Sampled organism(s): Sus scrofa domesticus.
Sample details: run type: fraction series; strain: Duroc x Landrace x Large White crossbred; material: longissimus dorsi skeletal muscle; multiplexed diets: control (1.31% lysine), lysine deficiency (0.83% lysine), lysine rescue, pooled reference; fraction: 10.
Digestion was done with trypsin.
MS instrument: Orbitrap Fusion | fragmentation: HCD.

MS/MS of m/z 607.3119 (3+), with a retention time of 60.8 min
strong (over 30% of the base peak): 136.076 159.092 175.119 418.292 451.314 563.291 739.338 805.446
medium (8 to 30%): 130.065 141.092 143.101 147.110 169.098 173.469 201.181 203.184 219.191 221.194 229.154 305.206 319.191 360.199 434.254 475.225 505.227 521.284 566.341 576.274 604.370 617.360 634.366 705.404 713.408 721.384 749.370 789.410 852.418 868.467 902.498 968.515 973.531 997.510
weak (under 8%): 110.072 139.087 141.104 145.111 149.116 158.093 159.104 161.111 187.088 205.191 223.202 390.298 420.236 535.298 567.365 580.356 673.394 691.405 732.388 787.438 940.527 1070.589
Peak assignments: 136.08 [Y immonium], 158.09 [y1-NH3], 159.09 [W immonium], 175.12 [y1], 360.20 [y3], 390.30 [a1], 418.29 [b1], 475.23 [y4], 576.27 [y5], 604.37 [b2], 673.39 [b3-H2O], 691.41 [b3], 739.34 [y6], 787.44 [b4-H2O], 805.45 [b4], 852.42 [y7], 968.52 [b5]
Best match: [iTRAQ8plex]-LWSNYLYTDNAR
Estimated confidence: confident, 99%
PTMs: an iTRAQ 8-plex tag on the N-terminus
Chemical formula: C76[13C]7H122N21[15N]O24
Calculated monoisotopic mass: 1818.9208 Da
Share of listed intensity explained: 43%
Bonds covered: 10 of 11
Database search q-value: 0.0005
Stretches of unproven order: N10-A11
Likely interfering peptide: [iTRAQ8plex]-EEWPALGDSEILR, charge 3, m/z 606.99; its peaks: 617.36 [y5], 732.39 [y6], 749.37 [b3], 789.41 [y7], 902.50 [y8], 973.53 [y9]